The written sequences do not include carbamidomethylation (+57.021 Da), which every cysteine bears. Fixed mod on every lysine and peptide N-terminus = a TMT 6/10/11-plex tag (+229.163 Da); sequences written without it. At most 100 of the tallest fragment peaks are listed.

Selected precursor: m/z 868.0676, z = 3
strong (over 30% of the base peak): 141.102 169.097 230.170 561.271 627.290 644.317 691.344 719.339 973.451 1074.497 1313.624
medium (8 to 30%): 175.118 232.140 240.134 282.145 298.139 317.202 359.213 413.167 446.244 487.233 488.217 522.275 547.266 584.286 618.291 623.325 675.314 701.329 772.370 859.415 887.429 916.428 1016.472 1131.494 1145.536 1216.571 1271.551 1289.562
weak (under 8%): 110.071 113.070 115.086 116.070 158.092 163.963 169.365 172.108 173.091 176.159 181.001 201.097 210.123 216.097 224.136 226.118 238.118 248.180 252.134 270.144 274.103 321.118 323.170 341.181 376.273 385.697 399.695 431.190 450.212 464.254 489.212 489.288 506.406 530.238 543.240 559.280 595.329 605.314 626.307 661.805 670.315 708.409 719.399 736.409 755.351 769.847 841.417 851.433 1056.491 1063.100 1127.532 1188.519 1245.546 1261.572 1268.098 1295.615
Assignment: SEDGTPAEDGTPAATGGSQPPSMGR, probability 99%
Modified residues: only the fixed ones
Chemical formula: C102[13C]4H169N30[15N]O43S
Theoretical neutral mass: 2601.1816 Da
Source protein: Myb-binding protein 1A (MYBBP1A, Q9BQG0)
Location: 1186-1210
Species: Homo sapiens
Interpreted peaks:
int(PA-CO): 141.102
y1-NH3: 158.092
int(PA): 169.097
int(AT): 173.091
y1: 175.118
int(SQ): 216.097
int(QP): 226.118
intact tag: 230.170
y2: 232.140
int(PAA): 240.134
int(TPA-H2O): 252.134
int(TPA): 270.144
int(DGT): 274.103
int(PPS): 282.145
int(PAE): 298.139
b1: 317.202
int(QPP): 323.170
int(TPAA): 341.181
int(PAED): 413.167
b2: 446.244
y4: 450.212
y10²⁺: 487.233
y5-NH3: 530.238
y5: 547.266
b3: 561.271
b4: 618.291
y6-H2O: 626.307
y6-NH3: 627.290
y6: 644.317
a5: 691.344
b5-H2O: 701.329
b5: 719.339
y7-NH3: 755.351
y7: 772.370
y8: 859.415
b7: 887.429
y9: 916.428
y10: 973.451
b8: 1016.472
y11-H2O: 1056.491
y11: 1074.497
y12-H2O: 1127.532
b9: 1131.494
y12: 1145.536
b10: 1188.519
y13: 1216.571
a11: 1261.572
b11-H2O: 1271.551
b11: 1289.562
y14-H2O: 1295.615
y14: 1313.624

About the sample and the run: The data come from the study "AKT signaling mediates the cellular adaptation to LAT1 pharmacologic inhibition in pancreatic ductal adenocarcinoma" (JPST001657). The sample was taken from Homo sapiens. Conditions of this sample: strain: MIA PaCa-2; material: cells. Proteolytic enzyme: trypsin. The peptides were measured on Q Exactive.